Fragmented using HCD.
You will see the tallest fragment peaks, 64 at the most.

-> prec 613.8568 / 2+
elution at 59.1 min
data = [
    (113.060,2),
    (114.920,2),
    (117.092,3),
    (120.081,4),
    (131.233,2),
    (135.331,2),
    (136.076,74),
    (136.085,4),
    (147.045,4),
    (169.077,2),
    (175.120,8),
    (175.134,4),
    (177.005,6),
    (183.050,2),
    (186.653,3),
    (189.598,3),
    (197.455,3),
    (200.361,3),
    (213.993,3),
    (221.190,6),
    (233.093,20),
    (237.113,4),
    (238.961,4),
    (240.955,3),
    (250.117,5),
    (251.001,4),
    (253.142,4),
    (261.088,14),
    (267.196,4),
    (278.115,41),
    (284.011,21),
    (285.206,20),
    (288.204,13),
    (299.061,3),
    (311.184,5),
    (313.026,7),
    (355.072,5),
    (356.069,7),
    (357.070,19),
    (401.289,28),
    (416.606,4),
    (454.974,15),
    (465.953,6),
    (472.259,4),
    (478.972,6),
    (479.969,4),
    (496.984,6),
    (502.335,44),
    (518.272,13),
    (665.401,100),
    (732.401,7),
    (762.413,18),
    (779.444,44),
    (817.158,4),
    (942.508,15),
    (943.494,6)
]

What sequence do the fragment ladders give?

The precursor, m/z 613.8568 with charge state 2+, has neutral mass 1225.699 Da.

Stepping through the y ions from the C-terminus, beginning from water plus a proton (19.018):
y1 175.120: +156.102 = R
y2 288.204: +113.084 = L/I
y3 401.289: +113.085 = L/I
y4 502.335: +101.046 = T
y5 665.401: +163.066 = Y
y6 779.444: +114.043 = N
y7 942.508: +163.064 = Y
The whole peptide (MH+) lies 284.20 above the last y ion, matching possibly K + R

That gives <gap 284.20>YNYTLLR; these steps do not settle the rest. Read L as L or I.

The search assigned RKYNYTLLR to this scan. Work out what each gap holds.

RK accounts for the 284.20 gap (calc. 284.196).
Total: 1225.693 Da calculated, 1225.699 Da from the precursor.

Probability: 99%
Identified fragments:
136.076: Imm-Y
175.120: y1
250.117: internal YN-CO
267.196: b2-H2O
278.115: internal YN
285.206: b2
288.204: y2
401.289: y3
502.335: y4
665.401: y5
762.413: y6-NH3
779.444: y6
942.508: y7